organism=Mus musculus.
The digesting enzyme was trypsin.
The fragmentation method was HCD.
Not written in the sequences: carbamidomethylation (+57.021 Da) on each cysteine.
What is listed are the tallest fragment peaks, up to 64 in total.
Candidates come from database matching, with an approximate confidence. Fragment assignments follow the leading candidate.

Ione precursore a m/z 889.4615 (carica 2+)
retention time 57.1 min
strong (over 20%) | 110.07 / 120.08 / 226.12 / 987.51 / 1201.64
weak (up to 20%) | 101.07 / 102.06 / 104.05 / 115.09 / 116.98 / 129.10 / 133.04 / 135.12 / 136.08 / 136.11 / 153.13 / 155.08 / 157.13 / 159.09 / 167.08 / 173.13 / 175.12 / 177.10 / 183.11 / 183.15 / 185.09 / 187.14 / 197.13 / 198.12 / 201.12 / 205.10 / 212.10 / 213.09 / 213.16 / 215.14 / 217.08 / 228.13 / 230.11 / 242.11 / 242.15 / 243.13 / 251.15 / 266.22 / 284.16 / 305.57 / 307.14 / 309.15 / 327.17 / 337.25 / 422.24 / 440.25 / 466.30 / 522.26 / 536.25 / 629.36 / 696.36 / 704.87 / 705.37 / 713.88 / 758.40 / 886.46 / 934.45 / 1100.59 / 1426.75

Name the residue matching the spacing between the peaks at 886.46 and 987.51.
Taking the difference yields 101.05, in agreement with threonine (T), residue mass 101.05.

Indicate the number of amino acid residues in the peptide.
15 residues long.

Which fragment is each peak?
153.13 y1, 266.22 y2, 337.25 y3, 466.30 y4, 629.36 y5, 758.40 y6, 886.46 y7, 987.51 y8, 1100.59 y9, 1201.64 y10, 1426.75 y12, 713.88 y12^2, 205.10 b2, 135.12 y1-H2O, 136.11 y1-NH3, 704.87 y12-H2O^2, 705.37 y12-NH3^2, 177.10 a2, 187.14 internal TI-CO, 197.13 internal TI-H2O, 198.12 internal PQ-CO, 212.10 internal QT-H2O, 215.14 internal TI, 226.12 internal PQ, 230.11 internal QT, 309.15 internal PQT-H2O, 327.17 internal PQT, 440.25 internal PQTI, 101.07 Imm-Q, 102.06 Imm-E, 120.08 Imm-F, 136.08 Imm-Y

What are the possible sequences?
GFFPQTITQEYEAIK(+6.02) (secure)

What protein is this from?
Nebulin (Neb, A0A571BF58), residues 464 to 478.

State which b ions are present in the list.
b2.

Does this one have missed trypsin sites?
No missed sites.

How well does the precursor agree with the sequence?
The calculated m/z equals 889.4588; accordingly, the error equals +3.1 ppm.